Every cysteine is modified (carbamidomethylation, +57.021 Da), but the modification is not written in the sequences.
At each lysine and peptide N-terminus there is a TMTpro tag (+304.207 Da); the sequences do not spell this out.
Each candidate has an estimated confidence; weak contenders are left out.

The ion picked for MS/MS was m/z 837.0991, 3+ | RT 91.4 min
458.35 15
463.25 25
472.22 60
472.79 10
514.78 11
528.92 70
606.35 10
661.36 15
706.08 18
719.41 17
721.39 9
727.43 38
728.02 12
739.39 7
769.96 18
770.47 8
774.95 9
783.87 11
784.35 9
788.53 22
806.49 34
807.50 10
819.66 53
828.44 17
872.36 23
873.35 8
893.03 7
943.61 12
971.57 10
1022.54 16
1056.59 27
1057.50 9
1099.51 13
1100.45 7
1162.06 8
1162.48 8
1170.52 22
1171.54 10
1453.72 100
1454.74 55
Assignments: 872.36 = y6; 971.57 = y7 +V; 1099.51 = y8 +Q; 1170.52 = y9 +A; 1453.72 = y12 +PSV; 727.43 = y12 2+; 783.87 = y13 2+ +L; 606.35 = b3 +TAE; 719.41 = b4 +L; 806.49 = b5 +S; 472.22 = b6 2+ +H; 1056.59 = b7 +L; 528.92 = b7 2+; 706.08 = b11 2+; 769.96 = b12 2+ +Q; 819.66 = b13 2+ +V; 893.03 = b14 2+ +F; 774.95 = y13-H2O 2+; 788.53 = b5-H2O; 661.36 = b10-H2O 2+; 943.61 = b6 or y16-H2O 2+; 807.50 = b5 iso1; 873.35 = y6 iso1; 1057.50 = b7 iso1; 1100.45 = y8 iso1; 1171.54 = y9 iso1; 1454.74 = y12 iso1
Ranked matches:
1. TAELSHLPSVAQVFCFENR, 99%
Mods: only the fixed ones
Chemical formula: C105[13C]7H174N28[15N]2O33S
Error: -0.0 ppm
Explained intensity: 82%
Backbone bonds with an ion: 10 of 18
From protein: Galactose-1-phosphate uridylyltransferase (KY5_3341c, A0A291Q9I6)
Precursor neutral mass: 2508.275 Da
Order not fixed by the main ion series: T1-E3, P8-V10, C15-R19

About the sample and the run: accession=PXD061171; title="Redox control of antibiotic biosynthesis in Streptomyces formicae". Material from Streptomyces formicae was analysed. Experimental condition: material: whole-cell biomass; medium: SFM agar; time: 5 days growth. Cleaved with trypsin. Fragment spectra were generated by CID and measured on Orbitrap Eclipse. Fragments were measured at unit resolution, so match them within 0.5 m/z.